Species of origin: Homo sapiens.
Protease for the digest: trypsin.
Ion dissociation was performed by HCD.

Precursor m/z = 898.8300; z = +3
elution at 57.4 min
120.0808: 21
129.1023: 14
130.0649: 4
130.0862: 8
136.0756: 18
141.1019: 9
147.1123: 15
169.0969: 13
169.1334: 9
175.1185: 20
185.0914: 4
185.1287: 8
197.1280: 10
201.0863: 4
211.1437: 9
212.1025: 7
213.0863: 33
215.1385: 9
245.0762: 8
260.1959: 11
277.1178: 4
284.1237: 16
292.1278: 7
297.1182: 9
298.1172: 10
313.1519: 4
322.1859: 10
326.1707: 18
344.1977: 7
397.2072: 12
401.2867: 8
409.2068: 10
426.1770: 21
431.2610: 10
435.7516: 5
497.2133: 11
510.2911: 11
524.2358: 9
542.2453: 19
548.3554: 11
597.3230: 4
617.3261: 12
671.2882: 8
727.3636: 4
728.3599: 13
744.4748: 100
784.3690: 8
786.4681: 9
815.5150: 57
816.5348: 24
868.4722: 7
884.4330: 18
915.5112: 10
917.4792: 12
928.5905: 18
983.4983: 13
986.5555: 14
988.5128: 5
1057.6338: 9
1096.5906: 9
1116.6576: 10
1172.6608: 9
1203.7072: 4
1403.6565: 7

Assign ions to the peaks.
175.1185,y1 +R
401.2867,y3 +LL
548.3554,y4 +F
744.4748,y6 +PV
815.5150,y7 +A
928.5905,y8 +L
1057.6338,y9 +E
1172.6608,y10 +D
213.0863,b2 +DP
284.1237,b3 +A
397.2072,b4 +L
510.2911,b5 +L
597.3230,b6 +S
884.4330,b9 +SEA
983.4983,b10 +V
1096.5906,b11 +L
185.0914,a2
141.1019,int. PA-CO
169.0969,int. PA
169.1334,int. PV-CO
185.1287,int. AL
197.1280,int. PV
201.0863,int. EA
211.1437,int. LP
215.1385,int. LT
245.0762,int. DE
326.1707,int. LPD
344.1977,int. PVF
542.2453,int. PDLTD
671.2882,int. PDLTDE
120.0808,imm(F)

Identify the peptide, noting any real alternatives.
DPALLSSEAVLPDLTDELAPVFLLR, 0.90